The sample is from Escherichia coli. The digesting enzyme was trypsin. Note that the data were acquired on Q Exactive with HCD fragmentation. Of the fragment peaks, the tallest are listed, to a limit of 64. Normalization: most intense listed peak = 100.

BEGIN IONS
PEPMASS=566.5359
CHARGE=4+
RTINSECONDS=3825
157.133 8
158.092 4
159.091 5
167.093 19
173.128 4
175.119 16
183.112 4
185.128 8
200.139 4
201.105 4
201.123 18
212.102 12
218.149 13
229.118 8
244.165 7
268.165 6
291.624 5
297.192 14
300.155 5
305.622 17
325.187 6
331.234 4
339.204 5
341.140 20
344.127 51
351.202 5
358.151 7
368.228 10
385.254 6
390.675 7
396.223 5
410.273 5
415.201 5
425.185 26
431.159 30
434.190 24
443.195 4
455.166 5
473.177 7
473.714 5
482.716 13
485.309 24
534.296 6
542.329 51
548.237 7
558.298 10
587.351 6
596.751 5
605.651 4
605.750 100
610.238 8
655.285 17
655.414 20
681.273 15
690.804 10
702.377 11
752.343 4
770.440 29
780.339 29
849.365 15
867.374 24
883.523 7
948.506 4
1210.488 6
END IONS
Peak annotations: y2 +AK (218.15) | y3 +L (331.23) | y5 +PG (485.31) | y6 +G (542.33) | y7 +I (655.41) | y8 +D (770.44) | y9 +L (883.52) | b2 +(cam)-HY (358.15) | b3 +D (473.18) | b4 +H (610.24) | b4²⁺ (305.62) | b5 +A (681.27) | b5²⁺ (341.14) | b6 +V (780.34) | b6²⁺ (390.68) | b7 +S (867.37) | b7²⁺ (434.19) | b8²⁺ +P (482.72) | b9²⁺ +M (548.24) | b10 +D (1210.49) | b10²⁺ (605.75) | b11²⁺ +V (655.29) | b12²⁺ +A (690.80) | y2-H2O (200.14) | y2-NH3 (201.12) | b3-H2O (455.17) | b7-H2O (849.37) | b7-H2O²⁺ (425.19) | b8-H2O²⁺ (473.71) | b10-H2O²⁺ (596.75) | a1 (167.09) | a6 (752.34) | internal AL-CO (157.13) | internal AL (185.13) | internal GPG (212.10) | internal LD (229.12) | internal IGP (268.17) | internal ALD (300.16) | internal IGPG (325.19) | internal PGLA (339.20) | internal PMD (344.13) | internal VSPM (415.20) | internal SPMD (431.16) | internal PMDV (443.20)
Rank 1: (cam)-HYDHAVSPMDVALDIGPGLAK
Reliability: low
Not ruled out: H(cam)YDHAVSPMDVALDIGPGLAK (very low)
These differ only in where the modification sits.
Observed mass: 2262.114 Da